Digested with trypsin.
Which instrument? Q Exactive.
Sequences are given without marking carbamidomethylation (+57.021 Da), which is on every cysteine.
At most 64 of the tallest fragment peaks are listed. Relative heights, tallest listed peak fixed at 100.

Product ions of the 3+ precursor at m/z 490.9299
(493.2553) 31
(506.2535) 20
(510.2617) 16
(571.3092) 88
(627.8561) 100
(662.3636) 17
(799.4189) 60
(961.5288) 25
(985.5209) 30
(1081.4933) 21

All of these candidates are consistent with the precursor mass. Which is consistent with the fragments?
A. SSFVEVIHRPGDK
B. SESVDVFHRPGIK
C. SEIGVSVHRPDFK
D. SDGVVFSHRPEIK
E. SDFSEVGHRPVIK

C.

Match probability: 99%
Peak assignments: 506.2535 y4; 662.3636 y5; 799.4189 y6; 985.5209 y8; 493.2553 y8^2; 571.3092 y10^2; 627.8561 y11^2